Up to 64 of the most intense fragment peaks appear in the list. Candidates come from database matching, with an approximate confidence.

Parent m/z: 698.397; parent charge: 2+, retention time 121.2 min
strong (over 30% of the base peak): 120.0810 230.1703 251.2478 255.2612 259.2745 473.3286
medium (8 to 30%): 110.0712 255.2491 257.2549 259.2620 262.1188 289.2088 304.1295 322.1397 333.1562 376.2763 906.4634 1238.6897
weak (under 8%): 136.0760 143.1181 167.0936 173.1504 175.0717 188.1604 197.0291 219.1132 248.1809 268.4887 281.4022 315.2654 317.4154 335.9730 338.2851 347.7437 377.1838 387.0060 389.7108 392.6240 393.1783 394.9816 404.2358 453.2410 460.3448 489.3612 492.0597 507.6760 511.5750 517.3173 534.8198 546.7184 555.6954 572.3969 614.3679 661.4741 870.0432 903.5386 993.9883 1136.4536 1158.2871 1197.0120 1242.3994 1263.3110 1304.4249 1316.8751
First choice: SSFAVFNAVPK(tmt)
P(correct): 0.99
Modified residues: a TMT 6/10/11-plex tag on K11; Molecular formula: C63[13C]4H103N14[15N]O17; Cleavages seen: 6 of 10; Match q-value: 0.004; Order not shown by the fragments: V5-A8
Explained peaks: 473.3286: y_2, 120.0810: immonium F, 230.1703: cleaved tag, 304.1295: b_3-18, 376.2763: y_1, 322.1397: b_3, 333.1562: internal FNA, 572.3969: y_3, 393.1783: b_4, 175.0717: b_2

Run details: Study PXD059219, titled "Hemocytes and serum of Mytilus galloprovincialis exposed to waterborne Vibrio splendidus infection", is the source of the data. The material is from Mytilus galloprovincialis. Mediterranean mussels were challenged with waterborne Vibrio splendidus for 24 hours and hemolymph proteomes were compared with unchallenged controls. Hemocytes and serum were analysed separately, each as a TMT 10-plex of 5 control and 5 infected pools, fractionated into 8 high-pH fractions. The sample: run type: fraction series; material: hemocytes; tmt mix: 5 control and 5 Vibrio splendidus infected pools; fraction: high pH fraction 6. Digestion of the proteins employed trypsin. Source instrument: LTQ Orbitrap Elite.